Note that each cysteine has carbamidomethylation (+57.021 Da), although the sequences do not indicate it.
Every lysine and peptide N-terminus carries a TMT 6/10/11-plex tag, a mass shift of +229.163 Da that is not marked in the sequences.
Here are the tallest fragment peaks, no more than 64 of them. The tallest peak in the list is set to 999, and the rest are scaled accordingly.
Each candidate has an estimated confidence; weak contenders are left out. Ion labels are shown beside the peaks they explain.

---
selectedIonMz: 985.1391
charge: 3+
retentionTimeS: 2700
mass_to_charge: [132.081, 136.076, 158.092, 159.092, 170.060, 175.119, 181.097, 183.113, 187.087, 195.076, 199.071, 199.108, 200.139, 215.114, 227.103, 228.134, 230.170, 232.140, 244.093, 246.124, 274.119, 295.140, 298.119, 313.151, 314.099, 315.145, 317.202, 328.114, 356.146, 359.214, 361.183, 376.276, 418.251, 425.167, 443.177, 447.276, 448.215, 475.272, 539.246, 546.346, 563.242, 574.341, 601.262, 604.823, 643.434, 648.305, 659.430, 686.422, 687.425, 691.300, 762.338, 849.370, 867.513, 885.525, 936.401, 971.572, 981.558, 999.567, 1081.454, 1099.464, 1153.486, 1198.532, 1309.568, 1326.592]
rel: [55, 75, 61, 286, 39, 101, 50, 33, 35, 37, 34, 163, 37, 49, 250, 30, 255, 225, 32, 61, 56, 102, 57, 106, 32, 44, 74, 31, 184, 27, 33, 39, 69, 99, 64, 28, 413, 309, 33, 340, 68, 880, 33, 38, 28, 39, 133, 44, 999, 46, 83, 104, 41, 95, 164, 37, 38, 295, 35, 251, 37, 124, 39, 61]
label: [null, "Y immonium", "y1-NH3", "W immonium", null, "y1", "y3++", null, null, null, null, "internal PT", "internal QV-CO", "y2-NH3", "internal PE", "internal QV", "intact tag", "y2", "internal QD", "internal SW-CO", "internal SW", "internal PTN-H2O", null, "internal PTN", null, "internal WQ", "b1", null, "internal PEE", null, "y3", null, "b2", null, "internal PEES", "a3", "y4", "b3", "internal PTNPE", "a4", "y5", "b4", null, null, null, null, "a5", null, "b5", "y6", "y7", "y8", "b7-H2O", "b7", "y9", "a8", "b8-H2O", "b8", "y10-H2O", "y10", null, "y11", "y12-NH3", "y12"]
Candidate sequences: {"STGVLPTNPEESWQVYSSAQDSEGR": "99%"}
Modifications: only the fixed ones
Elemental formula: C123[13C]4H194N33[15N]O47
Monoisotopic mass: 2952.3940 Da
Precursor error: +0.5 ppm
Explained intensity: 91%
Source protein: Noelin (Olfm1, Q62609)
Residues: 48-72
Species: Rattus norvegicus
Neutral mass: 2952.395 Da
Order not shown by the fragments: P6-T7, P9-W13

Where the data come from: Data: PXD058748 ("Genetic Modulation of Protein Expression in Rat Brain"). This one is from Rattus norvegicus. Sample conditions: material: whole brain. Digestion of the proteins employed trypsin. Note that the data were acquired on Orbitrap Fusion with HCD fragmentation.